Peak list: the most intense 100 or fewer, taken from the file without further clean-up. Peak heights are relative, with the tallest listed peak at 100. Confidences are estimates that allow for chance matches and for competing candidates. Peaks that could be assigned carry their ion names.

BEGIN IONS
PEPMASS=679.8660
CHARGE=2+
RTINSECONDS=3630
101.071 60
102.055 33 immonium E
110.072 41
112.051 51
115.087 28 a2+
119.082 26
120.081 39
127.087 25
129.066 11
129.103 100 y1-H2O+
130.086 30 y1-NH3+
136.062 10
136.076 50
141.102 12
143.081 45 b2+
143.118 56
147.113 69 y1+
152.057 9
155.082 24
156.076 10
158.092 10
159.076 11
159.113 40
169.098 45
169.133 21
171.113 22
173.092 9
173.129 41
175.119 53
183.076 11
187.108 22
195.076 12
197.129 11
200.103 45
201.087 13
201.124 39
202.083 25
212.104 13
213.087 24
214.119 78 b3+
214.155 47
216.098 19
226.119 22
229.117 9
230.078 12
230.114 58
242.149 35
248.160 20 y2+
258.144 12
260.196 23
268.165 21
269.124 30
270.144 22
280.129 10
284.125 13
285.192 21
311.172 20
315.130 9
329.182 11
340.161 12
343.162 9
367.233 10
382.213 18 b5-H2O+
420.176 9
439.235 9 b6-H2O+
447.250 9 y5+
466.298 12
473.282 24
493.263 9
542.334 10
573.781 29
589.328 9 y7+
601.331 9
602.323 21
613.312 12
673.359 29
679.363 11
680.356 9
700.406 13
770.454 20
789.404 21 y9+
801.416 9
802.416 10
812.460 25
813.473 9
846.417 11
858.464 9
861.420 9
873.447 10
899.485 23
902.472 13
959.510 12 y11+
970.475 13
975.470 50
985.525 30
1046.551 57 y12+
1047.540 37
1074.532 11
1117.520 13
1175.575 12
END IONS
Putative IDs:
#1 AAAVSGLEAAAAAGTK (near certain, 99%)
Formula: C57H99N17O21
Calculated monoisotopic mass: 1357.7201 Da
Intensity explained: 23%
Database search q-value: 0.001
Measured neutral mass: 1357.717 Da

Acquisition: Organism of origin: Chlorella vulgaris. Sample details: material: whole cells; treatment: spark discharge; extract: pellet; time: directly processed. The digesting enzyme was trypsin. Fragment spectra were generated by HCD and measured on Q Exactive.